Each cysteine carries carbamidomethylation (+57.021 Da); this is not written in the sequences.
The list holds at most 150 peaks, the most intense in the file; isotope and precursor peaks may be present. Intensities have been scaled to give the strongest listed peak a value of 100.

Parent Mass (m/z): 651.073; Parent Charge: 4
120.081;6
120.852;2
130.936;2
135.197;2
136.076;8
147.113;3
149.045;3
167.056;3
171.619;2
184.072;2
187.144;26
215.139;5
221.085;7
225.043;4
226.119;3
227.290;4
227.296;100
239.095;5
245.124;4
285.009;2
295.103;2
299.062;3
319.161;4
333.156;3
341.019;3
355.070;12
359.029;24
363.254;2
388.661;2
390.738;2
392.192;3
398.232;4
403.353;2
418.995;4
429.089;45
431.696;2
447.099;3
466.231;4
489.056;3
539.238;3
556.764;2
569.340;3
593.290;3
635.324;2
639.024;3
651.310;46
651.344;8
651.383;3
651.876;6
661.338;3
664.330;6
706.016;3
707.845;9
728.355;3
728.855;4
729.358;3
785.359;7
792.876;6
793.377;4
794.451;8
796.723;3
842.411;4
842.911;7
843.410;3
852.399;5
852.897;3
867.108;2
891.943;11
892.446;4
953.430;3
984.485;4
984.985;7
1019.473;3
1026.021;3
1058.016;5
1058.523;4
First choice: TLGSGAFGQVVEATAHGLSHSQATM[Oxidation]K
ID confidence: 0.90
PTMs: oxidation on M25
Backbone bonds with an ion: 9 of 25
Protein: Platelet-derived growth factor receptor beta (PDGFRB, P09619)
Observed mass: 2600.263 Da
Stretches of unproven order: T1-L2, G3-A6, G8-Q9, A13-Q22, A23-M25
What each peak is: 187.144 is a2 | 891.943 is y17++ | 984.985 is y19++ iso1 | 842.911 is y16++ iso1 | 792.876 is y15++ | 120.081 is Imm-F | 1058.016 is y20++ | 215.139 is b2 | 1058.523 is y20++ iso1 | 892.446 is y17++ iso1 | 728.855 is y14++ iso1 | 466.231 is y4 | 793.377 is y15++ iso1 | 984.485 is y19++ | 842.411 is y16++ | 1026.021 is y20-CH4SO++ | 728.355 is y14++ | 147.113 is y1 | 843.410 is y16++ iso2 | 729.358 is y14++ iso2

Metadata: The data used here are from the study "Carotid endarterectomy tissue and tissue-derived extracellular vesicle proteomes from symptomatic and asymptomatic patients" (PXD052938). The sample was prepared from Homo sapiens. Cleavage enzyme: trypsin. The instrument in this experiment was Orbitrap Exploris 480; ions were fragmented by HCD.